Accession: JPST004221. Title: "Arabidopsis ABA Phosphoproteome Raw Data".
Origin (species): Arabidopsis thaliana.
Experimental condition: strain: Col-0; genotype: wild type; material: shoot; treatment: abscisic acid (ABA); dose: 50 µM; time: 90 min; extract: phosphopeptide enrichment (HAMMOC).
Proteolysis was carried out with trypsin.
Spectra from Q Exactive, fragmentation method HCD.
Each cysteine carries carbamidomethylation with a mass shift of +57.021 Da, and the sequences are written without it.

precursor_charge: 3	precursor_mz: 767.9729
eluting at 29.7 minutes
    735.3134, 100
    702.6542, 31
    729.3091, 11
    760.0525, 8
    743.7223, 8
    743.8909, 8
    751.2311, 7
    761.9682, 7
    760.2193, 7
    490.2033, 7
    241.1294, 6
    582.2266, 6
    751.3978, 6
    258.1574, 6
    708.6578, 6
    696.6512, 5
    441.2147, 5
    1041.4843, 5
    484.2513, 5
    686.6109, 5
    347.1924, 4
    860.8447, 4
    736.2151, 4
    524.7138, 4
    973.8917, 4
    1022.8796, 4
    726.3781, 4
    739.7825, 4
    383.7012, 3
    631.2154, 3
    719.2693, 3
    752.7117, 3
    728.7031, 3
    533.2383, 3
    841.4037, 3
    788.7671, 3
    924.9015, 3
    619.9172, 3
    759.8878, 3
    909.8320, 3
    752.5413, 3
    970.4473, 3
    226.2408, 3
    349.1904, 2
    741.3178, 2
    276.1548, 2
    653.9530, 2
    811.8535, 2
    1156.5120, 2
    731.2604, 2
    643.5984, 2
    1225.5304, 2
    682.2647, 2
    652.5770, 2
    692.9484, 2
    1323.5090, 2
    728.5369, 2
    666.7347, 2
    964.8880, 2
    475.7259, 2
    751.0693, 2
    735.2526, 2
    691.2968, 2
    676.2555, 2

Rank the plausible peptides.
TRPGRES[Phospho]DS[Phospho]DAEDLEHAEK
How sure: 0.99
Also possible: none found

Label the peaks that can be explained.
y2 (276.1548), y3 (347.1924), y4 (484.2513), y6 (726.3781), y7 (841.4037), y8 (970.4473), y9 (1041.4843), y10 (1156.5120), y11 (1323.5090), y17 2+ (1022.8796), b2 (258.1574), b6 2+ (349.1904), b8 2+ (490.2033), b10 2+ (631.2154), b11 2+ (666.7347), b12 2+ (731.2604), b13 2+ (788.7671), b15 2+ (909.8320), y11-H3PO4 (1225.5304), y17-H3PO4 2+ (973.8917), b2-NH3 (241.1294), b7-H3PO4 2+ (383.7012), b8-H3PO4 2+ (441.2147), b9-H3PO4 2+ (524.7138), b10-H3PO4 2+ (582.2266), b12-H3PO4 2+ (682.2647), b13-H3PO4 2+ (739.7825), b15-H3PO4 2+ (860.8447), b17-H3PO4 2+ (964.8880), prec-H3PO4 3+ (735.3134), prec-H2O 3+ (761.9682)

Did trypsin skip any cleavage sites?
Missed cleavage count: 1; located after R5.

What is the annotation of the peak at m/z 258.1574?
Ion: b2. m/z: 258.1574. Corresponds to the first 2 residues (TR), charge 1+.

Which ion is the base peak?
The peak at m/z 735.3134 is the ion prec-H3PO4 3+, which here means the whole peptide after loss of phosphoric acid.